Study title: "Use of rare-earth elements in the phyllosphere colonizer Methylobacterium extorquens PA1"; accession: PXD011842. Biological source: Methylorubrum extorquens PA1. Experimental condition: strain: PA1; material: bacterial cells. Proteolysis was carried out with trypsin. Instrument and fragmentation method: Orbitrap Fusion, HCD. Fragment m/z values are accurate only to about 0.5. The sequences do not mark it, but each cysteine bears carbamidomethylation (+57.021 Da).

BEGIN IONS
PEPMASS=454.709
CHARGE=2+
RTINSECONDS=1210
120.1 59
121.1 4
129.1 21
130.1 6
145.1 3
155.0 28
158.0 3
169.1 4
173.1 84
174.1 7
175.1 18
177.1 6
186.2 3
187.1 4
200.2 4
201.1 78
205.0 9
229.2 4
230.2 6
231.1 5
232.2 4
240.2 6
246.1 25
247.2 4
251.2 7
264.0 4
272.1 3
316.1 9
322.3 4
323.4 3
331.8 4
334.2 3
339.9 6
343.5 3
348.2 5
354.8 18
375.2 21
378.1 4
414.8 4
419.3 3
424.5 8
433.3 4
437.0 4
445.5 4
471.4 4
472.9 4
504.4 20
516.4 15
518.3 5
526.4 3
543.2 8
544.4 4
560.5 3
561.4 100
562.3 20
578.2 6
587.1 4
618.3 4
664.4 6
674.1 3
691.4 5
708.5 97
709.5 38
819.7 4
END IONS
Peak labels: 175.1 is y1 +R | 246.1 is y2 +A | 375.2 is y3 +E | 504.4 is y4 +E | 561.4 is y5 +G | 708.5 is y6 +F | 354.8 is y6^2 | 201.1 is b2 +AE | 348.2 is b3 +F | 543.2 is y5-H2O | 691.4 is y6-NH3 | 173.1 is a2 | 120.1 is F immonium | 562.3 is y5+i | 709.5 is y6+i
Candidate: AEFGEEAR
ID confidence: 99%
Calculated monoisotopic mass: 907.4036 Da; Matched intensity: 68%